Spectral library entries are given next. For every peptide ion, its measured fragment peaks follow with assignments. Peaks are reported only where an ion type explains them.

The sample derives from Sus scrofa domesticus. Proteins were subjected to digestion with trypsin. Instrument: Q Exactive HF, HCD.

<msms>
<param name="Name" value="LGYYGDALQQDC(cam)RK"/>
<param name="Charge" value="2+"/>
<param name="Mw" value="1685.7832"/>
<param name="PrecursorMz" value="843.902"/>
<moz>129.102 133.043 136.076 171.113 244.093 334.177 336.121 357.176 407.156 463.245 509.763 578.273 595.784 669.297 677.317 706.327 740.328 758.856 817.369 834.390 947.468 1018.515 1133.534 1190.563 1353.626</moz>
<intensity>7 24 100 5 6 29 8 5 7 32 6 13 11 8 21 19 5 9 10 29 23 30 16 45 18</intensity>
<annotation>"y1-H2O" "Imm-C(cam)" "Imm-Y" "b2" "GDA internal" "b3" "YGD internal" "GDAL internal" "YGDA internal" "y3" "y8^2" "y4" "y10^2" "b6" "y11^2" "y5" "b7" "y12^2" "y6-NH3" "y6" "y7" "y8" "y9" "y10" "y11"</annotation>
</msms>
Confidence: near certain

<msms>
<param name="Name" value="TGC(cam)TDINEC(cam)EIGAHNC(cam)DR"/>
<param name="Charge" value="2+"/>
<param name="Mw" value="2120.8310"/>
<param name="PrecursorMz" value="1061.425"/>
<moz>159.074 175.116 218.060 228.133 262.086 290.146 291.112 301.096 319.107 359.100 377.113 402.145 420.153 434.134 450.177 517.171 527.165 533.164 535.182 547.197 564.220 620.272 630.255 648.267 672.265 684.254 701.278 737.800 744.301 745.285 762.312 772.315 785.822 794.330 811.324 812.312 829.336 851.851 874.332 891.351 902.372 942.421 974.373 982.390 1010.902 1052.418 1052.913 1054.447 1071.464 1180.427 1213.495 1214.467 1231.495 1342.530 1360.539 1456.578 1457.557 1474.579 1558.628 1570.639 1587.662 1672.672 1702.696 1803.727 1947.740</moz>
<intensity>3 19 4 3 3 5 4 3 18 4 13 3 4 7 16 19 3 3 34 6 36 7 8 12 3 4 49 4 3 6 5 23 3 9 6 9 100 3 4 7 6 38 3 4 3 8 20 3 22 4 3 7 44 8 32 3 16 72 5 3 17 3 12 6 3</intensity>
<annotation>"b2" "y1" "GC(cam) internal" "IN internal" "C(cam)T internal" "y2" "a3" "b3-H2O" "b3" "C(cam)TD-H2O internal" "C(cam)TD internal" "b4-H2O" "b4" "GC(cam)TD internal" "y3" "b5-H2O" "HNC(cam)D internal" "NEC(cam)E internal" "b5" "y4-NH3" "y4" "a6" "b6-H2O" "b6" "y11-NH3^2" "y5-NH3" "y5" "y12^2" "b7-H2O" "b7-NH3" "b7" "y6" "y13-NH3^2" "y13^2" "y7-H2O" "y7-NH3" "y7" "y14^2" "b8-NH3" "b8" "y15^2" "y8" "b17^2" "y16^2" "y17^2" "p-H2O^2" "p-NH3^2" "y9-NH3" "y9" "b10" "y10-H2O" "y10-NH3" "y10" "y11-H2O" "y11" "y12-H2O" "y12-NH3" "y12" "b14" "y13-NH3" "y13" "b15" "y14" "y15" "b17"</annotation>
</msms>
Confidence: near certain

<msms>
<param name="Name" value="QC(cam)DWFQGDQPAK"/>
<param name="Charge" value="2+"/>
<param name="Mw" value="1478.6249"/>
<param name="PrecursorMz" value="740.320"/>
<moz>120.081 129.103 130.086 133.043 141.102 147.113 159.092 169.097 200.140 201.124 218.150 261.102 271.085 272.070 274.120 276.065 276.135 289.096 297.157 297.193 301.115 302.114 315.203 386.112 387.096 404.124 425.252 426.235 429.174 443.261 448.183 462.146 558.289 572.191 573.177 615.310 719.262 720.252 725.360 726.344 731.315 743.368 847.326 873.408 890.437 1019.373 1076.519 1191.546 1351.572</moz>
<intensity>16 26 16 7 10 39 96 11 7 4 19 5 9 26 12 6 8 14 4 8 12 19 100 24 34 11 20 47 7 20 7 6 5 10 25 50 10 8 10 35 25 28 8 5 56 18 15 20 5</intensity>
<annotation>"Imm-F" "y1-H2O" "y1-NH3" "Imm-C(cam)" "PA-CO internal" "y1" "Imm-W" "PA internal" "y2-H2O" "y2-NH3" "y2" "a2" "b2-H2O" "b2-NH3" "DW-CO internal" "C(cam)D internal" "FQ internal" "b2" "QPA internal" "y3-H2O" "QGD internal" "DW internal" "y3" "b3-H2O" "b3-NH3" "b3" "y4-H2O" "y4-NH3" "QGDQ internal" "y4" "FQGD internal" "C(cam)DW internal" "y5" "b4-H2O" "b4-NH3" "y6" "b5-H2O" "b5-NH3" "y7-H2O" "y7-NH3" "p-H2O^2" "y7" "b6-H2O" "y8-NH3" "y8" "b8-H2O" "y9" "y10" "y11"</annotation>
</msms>
Confidence: near certain